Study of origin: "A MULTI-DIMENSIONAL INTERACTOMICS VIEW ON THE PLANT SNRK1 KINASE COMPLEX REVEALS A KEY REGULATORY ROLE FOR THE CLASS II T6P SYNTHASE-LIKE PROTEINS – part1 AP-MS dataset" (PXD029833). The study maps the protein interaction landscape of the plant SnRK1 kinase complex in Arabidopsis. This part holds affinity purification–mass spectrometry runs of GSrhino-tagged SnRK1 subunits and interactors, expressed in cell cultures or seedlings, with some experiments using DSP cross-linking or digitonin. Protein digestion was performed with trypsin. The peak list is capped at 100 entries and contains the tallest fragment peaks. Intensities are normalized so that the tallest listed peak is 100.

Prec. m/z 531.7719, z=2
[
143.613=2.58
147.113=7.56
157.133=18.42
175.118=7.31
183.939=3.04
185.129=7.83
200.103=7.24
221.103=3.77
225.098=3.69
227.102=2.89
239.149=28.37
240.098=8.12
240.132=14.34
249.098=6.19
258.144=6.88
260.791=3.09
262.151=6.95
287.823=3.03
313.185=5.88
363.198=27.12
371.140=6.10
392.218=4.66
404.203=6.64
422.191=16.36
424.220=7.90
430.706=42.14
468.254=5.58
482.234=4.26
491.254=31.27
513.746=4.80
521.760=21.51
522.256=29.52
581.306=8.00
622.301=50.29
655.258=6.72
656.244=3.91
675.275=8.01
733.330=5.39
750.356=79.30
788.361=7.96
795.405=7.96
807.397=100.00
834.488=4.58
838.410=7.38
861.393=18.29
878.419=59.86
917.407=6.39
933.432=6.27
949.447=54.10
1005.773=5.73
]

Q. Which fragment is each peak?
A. 157.133 = a2 | 175.118 = y1 | 185.129 = b2 | 200.103 = int. AQ | 262.151 = y2 | 313.185 = b3 | 363.198 = y3 | 424.220 = b4-NH3 | 430.706 = y7-H2O 2+ | 491.254 = y4 | 622.301 = y5 | 733.330 = y6-NH3 | 750.356 = y6 | 861.393 = y7-NH3 | 878.419 = y7 | 949.447 = y8

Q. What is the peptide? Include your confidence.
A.
* IAQQMQTSR	very strong

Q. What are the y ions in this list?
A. y1, y2, y3, y4, y5, y6, y7 and y8.